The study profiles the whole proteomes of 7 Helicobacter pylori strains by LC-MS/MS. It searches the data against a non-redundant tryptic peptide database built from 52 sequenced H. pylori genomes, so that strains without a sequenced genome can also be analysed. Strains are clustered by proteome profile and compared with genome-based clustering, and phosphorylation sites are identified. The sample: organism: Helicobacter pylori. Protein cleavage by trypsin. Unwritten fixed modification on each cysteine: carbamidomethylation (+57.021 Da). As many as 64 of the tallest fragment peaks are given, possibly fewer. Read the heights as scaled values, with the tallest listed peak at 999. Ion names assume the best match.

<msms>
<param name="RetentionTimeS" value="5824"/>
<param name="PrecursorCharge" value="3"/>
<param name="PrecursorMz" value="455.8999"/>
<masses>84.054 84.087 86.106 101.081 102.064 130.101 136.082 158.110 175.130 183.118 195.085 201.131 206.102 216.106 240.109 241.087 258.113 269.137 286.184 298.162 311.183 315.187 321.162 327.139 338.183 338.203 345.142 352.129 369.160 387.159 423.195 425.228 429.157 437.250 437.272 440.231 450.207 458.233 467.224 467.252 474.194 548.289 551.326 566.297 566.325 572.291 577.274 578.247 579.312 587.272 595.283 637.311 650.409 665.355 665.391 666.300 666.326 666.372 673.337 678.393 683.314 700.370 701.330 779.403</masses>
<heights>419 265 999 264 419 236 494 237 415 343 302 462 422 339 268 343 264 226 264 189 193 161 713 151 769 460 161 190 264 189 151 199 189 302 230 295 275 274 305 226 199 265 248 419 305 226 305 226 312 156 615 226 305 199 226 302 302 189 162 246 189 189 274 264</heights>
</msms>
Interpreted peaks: {"321.162": "y2-NH3", "338.183": "y2", "345.142": "int. SQE", "450.207": "y3-NH3", "458.233": "b4", "467.224": "y3", "577.274": "y4-H2O", "578.247": "y4-NH3", "587.272": "b5", "595.283": "y4", "666.326": "y5", "683.314": "b6-NH3", "779.403": "y6"}
Potential peptides:
- ISQEELAQEYR (confidence 0.99)
Modifications: none
Molecular formula: C58H92N16O22
Mass error: +15.1 ppm
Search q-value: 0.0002